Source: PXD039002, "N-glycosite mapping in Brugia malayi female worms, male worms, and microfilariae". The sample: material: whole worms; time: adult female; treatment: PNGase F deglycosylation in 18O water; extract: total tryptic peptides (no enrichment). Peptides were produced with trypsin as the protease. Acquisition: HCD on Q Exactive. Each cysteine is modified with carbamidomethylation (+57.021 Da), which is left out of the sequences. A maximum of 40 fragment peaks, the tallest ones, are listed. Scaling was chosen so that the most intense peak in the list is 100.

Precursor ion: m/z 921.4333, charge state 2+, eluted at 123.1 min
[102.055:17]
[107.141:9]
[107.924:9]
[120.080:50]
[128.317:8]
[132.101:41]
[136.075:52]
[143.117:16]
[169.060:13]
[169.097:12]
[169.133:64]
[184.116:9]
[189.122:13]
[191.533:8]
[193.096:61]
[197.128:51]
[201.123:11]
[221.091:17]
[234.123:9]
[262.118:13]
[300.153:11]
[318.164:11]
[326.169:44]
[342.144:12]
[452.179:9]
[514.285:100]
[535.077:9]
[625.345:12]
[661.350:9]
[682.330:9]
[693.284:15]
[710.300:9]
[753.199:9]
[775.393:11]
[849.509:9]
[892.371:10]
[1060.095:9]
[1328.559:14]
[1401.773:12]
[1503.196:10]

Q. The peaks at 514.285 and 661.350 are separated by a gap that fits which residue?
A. It works out to 147.065, which fits phenylalanine (F) (residue mass 147.068).

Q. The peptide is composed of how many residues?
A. It has 16 residues.

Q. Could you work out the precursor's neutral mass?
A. In daltons, 1840.852, from (m/z − 1.00728) × 2.

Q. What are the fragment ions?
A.
* 102.055 = E immonium
* 120.080 = F immonium
* 132.101 = y1
* 136.075 = Y immonium
* 169.133 = PV-CO internal
* 189.122 = y2
* 193.096 = a2
* 197.128 = PV internal
* 221.091 = b2
* 234.123 = FN-CO internal
* 262.118 = FN internal
* 300.153 = y3-H2O
* 318.164 = y3
* 326.169 = PVE internal
* 514.285 = y5
* 661.350 = y6
* 693.284 = b6-NH3
* 775.393 = y7
* 1328.559 = b11

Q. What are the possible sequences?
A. {"GYEFNVEEVNFPVEGL": 0.99}

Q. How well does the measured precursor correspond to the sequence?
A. Calc. m/z 921.4332, error +0.1 ppm.

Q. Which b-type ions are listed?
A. b2 and b11.